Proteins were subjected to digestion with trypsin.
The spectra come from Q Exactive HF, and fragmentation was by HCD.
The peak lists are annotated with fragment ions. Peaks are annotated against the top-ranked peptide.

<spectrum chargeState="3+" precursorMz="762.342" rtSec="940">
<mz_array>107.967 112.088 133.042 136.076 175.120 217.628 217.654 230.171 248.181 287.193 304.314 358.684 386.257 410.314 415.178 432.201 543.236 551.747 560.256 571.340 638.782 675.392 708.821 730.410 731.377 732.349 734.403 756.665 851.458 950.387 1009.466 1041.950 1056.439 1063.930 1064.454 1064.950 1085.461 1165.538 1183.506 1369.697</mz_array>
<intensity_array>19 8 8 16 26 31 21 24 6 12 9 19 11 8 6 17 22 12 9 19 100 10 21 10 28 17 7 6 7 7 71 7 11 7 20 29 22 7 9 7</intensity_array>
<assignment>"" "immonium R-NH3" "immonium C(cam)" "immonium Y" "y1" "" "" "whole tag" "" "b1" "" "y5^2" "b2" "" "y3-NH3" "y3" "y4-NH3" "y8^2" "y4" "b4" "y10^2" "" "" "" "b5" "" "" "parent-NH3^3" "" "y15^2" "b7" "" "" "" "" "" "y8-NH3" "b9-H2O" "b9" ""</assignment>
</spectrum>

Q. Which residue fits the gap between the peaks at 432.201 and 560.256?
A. The step is 128.055; glutamine (Q) has residue mass 128.059 and matches it.

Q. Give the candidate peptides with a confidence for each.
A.
- (+229.16)-GVGQC(+57.02)YDSSPC(+57.02)ERQPC(+57.02)R	99%